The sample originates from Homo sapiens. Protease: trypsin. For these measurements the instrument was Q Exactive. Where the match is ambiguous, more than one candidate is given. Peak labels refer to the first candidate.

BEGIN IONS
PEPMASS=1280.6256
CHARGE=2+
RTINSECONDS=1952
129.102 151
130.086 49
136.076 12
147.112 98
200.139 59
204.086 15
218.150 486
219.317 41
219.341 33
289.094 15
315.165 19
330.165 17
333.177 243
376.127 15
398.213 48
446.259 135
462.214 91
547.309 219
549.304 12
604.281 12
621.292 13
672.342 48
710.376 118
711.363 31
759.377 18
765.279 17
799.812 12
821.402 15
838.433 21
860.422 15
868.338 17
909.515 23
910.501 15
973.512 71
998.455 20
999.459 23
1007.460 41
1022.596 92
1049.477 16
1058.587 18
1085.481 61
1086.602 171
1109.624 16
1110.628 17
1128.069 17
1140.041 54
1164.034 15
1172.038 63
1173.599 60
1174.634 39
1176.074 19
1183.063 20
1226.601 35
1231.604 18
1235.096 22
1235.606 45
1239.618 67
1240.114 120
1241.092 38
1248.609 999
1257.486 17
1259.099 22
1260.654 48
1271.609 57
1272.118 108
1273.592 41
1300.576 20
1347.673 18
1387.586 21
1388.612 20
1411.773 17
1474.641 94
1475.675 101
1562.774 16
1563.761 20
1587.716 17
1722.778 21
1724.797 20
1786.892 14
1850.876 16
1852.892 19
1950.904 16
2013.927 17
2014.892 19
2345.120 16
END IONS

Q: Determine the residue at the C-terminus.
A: Lysine (K).

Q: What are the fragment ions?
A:
y1 147.11
y2 218.15
y3 333.18
y4 446.26
y5 547.31
y6 710.38
y7 838.43
y8 998.46
y9 1085.48
y11 1300.58
y13 1474.64
y14 1587.72
y20(2+) 1128.07
b4 462.21
b6 672.34
b7 759.38
b8 860.42
b9 973.51
b10 1086.60
b12 1260.65
b13 1347.67
b15 1562.77
b17 1850.88
b18 2013.93
b18(2+) 1007.46
b21(2+) 1172.04
y1-H2O 129.10
y1-NH3 130.09
y2-H2O 200.14
y3-H2O 315.17
y7-NH3 821.40
b4-CH4SO 398.21
b9-CH4SO 909.52
b10-CH4SO 1022.60
b11-CH4SO 1109.62
b19-NH3(2+) 1049.48
precursor-CH4SO(2+) 1248.61
precursor-H2O(2+) 1271.61
precursor-NH3(2+) 1272.12
int(C(+57.02)Q) 289.09
int(TLD) 330.17
int(QSC(+57.02)) 376.13
imm(Y) 136.08
y8 13C 999.46
b11-CH4SO 13C 1110.63

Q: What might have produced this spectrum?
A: GM(+15.99)TRPLSTLISSSQSC(+57.02)QYTLDAK
Probability: 99%